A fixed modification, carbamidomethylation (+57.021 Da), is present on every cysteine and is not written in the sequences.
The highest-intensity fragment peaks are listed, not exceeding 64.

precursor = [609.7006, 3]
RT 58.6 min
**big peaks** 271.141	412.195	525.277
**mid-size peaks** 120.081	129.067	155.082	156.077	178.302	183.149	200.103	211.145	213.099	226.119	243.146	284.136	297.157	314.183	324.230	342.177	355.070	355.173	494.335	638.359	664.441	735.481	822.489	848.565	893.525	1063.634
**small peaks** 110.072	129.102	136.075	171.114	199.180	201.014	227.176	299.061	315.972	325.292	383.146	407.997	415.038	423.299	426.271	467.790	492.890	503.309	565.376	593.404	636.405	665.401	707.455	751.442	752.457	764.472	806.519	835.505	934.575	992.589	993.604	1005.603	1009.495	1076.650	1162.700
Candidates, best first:
#1 GAAAAPLLVAVAALLLGAAGH	99%
Elemental formula: C84H143N23O22
Matched intensity: 68%
Source protein: Insulin receptor (INSR, P06213)
Residues: 8-28
Protein's organism: Homo sapiens
Cleavage: one end was not made by the enzyme
Peak labels: {"412.195": "y(5)", "525.277": "y(6)", "271.141": "b(4)", "200.103": "b(3)", "156.077": "y(1)", "342.177": "b(5)", "638.359": "y(7)", "213.099": "y(2)", "284.136": "y(3)", "314.183": "a(5)", "893.525": "y(10)", "822.489": "y(9)", "355.173": "y(4)", "494.335": "int PLLVA", "324.230": "int PLL", "211.145": "int PL", "1063.634": "y(12)", "183.149": "int PL-CO", "243.146": "a(4)", "129.067": "b(2)", "110.072": "H immonium", "992.589": "y(11)", "593.404": "int PLLVAV", "751.442": "y(8)", "665.401": "b(8)", "1076.650": "b(13)", "423.299": "int PLLV", "835.505": "b(10)", "1162.700": "y(13)", "764.472": "b(9)", "1005.603": "b(12)", "227.176": "int LL", "934.575": "b(11)", "199.180": "int LL-CO", "171.114": "int VA"}

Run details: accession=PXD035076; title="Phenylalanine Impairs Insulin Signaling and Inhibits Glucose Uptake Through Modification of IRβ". Sample organism: Homo sapiens. Experimental condition: strain: HepG2; material: cells; genotype: ectopic expression of FLAG-tagged insulin receptor; extract: anti-FLAG immunoprecipitation of insulin receptor, on-bead trypsin digest. Protease used: trypsin. Mass spectrometer: Orbitrap Fusion Lumos. Fragmentation method: HCD.